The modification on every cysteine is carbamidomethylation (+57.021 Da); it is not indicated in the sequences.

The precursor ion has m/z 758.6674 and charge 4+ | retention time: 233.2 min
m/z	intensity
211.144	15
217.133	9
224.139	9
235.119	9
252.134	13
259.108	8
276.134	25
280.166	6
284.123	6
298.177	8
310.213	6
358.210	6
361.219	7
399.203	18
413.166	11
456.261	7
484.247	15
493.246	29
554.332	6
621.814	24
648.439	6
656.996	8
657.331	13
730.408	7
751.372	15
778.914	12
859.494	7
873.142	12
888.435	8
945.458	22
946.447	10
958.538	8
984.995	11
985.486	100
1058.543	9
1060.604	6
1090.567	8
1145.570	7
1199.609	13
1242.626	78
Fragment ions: internal-PL at 211.144, internal-PH at 235.119, b2-NH3 at 252.134, internal-PGE at 284.123, internal-PLV at 310.213, internal-FPL at 358.210, b3-NH3 at 399.203, internal-PGEE at 413.166, y8-H2O++ at 484.247, y8++ at 493.246, internal-PFPLV at 554.332, y17+++ at 656.996, y17+++ isotope at 657.331, y6 at 751.372, y13++ at 778.914, y7 at 888.435, b17-H2O++ at 958.538, y17++ at 984.995, y8 at 985.486, y10 at 1199.609
Top hit: (+43.01)-KPFPLVKPLPGEEPLFTIPHTQEAFR - 60%
Looks chimeric with: FQPSLWPWDSVR (2+, m/z 759.38): b2 at 276.134, y3 at 361.219, y7 at 945.458, y8 at 1058.543, y9 at 1145.570, y10 at 1242.626

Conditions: The sample originates from Homo sapiens. Sample details: strain: LoVo. The peptides come from proteins digested with trypsin. Spectra were acquired by HCD fragmentation.